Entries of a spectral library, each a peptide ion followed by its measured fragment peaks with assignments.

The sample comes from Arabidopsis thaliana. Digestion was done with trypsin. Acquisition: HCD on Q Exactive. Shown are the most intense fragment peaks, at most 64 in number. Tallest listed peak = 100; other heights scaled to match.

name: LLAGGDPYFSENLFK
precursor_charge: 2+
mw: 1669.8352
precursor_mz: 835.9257
mz_array: [120.081, 129.066, 129.102, 130.086, 136.075, 141.102, 147.112, 157.133, 159.091, 169.133, 175.119, 185.129, 186.087, 187.144, 197.128, 199.180, 210.978, 215.139, 227.175, 230.077, 233.129, 242.149, 257.127, 261.123, 261.155, 262.151, 272.175, 294.180, 298.212, 301.114, 301.185, 398.173, 408.191, 414.200, 465.279, 521.310, 527.282, 544.288, 572.787, 638.347, 650.344, 737.382, 738.376, 758.414, 851.387, 884.451, 932.473, 933.489, 976.516, 995.500, 1009.025, 1045.565, 1047.518, 1127.527, 1144.564, 1161.603, 1162.592, 1174.641, 1259.596, 1260.572, 1316.603, 1373.637, 1375.612, 1444.675]
intensity_array: [22, 7, 15, 6, 7, 7, 12, 5, 10, 7, 8, 8, 11, 12, 10, 100, 5, 7, 77, 9, 10, 5, 5, 10, 7, 5, 7, 12, 12, 41, 5, 6, 5, 10, 5, 16, 9, 22, 21, 6, 6, 28, 9, 12, 8, 23, 15, 8, 7, 5, 6, 11, 14, 6, 84, 14, 6, 6, 8, 6, 8, 22, 6, 29]
assignment: ["imm(F)", "AG internal", "y(1)-H2O", "y(1)-NH3", "imm(Y)", null, "y(1)", "LA-CO internal", null, null, null, "LA internal", "AGG internal", null, null, "a(2)", null, null, "b(2)", "GGD internal", "PY-CO internal", "LAG internal", null, "PY internal", null, null, null, "y(2)", "b(3)", "AGGD internal", null, "YFS internal", "PYF internal", null, null, "y(4)", "b(6)", null, "y(9)++", null, "y(5)", "y(6)", null, null, null, "y(7)", null, null, null, null, null, null, "y(8)", "y(9)-NH3", "y(9)", null, null, null, "y(10)", null, "y(11)", "y(12)", null, "y(13)"]
Match confidence: 99%